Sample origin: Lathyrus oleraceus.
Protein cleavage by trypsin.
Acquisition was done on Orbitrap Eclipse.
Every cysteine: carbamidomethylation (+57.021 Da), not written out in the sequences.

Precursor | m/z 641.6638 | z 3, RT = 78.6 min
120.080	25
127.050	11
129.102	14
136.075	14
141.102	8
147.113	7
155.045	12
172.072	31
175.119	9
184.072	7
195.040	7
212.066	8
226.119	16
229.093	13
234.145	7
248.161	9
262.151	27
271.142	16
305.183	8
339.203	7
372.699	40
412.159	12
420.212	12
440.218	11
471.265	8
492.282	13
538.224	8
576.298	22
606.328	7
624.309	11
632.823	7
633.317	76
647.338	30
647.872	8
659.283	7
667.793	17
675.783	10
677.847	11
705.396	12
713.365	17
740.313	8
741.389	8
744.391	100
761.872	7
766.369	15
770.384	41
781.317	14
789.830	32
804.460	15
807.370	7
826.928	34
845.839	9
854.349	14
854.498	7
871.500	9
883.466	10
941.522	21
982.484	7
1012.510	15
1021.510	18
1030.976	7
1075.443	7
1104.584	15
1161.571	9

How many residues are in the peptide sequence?
17 residues in total.

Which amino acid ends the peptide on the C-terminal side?
Residue: lysine (K).

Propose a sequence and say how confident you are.
GNVLNASYYHVVNPFTK
How sure: 0.99

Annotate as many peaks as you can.
120.080 -> imm(F), 129.102 -> y1-H2O, 136.075 -> imm(Y), 147.113 -> y1, 155.045 -> b2-NH3, 172.072 -> b2, 248.161 -> y2, 271.142 -> b3, 471.265 -> y8++, 492.282 -> y4, 606.328 -> y5, 677.847 -> y11++, 705.396 -> y6, 713.365 -> y12++, 761.872 -> y13-NH3++, 770.384 -> y13++, 804.460 -> y7, 826.928 -> y14++, 941.522 -> y8, 1104.584 -> y9

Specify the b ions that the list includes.
b2 and b3.

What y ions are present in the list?
y1, y2, y4, y5, y6, y7, y8, y9, y11, y12, y13 and y14.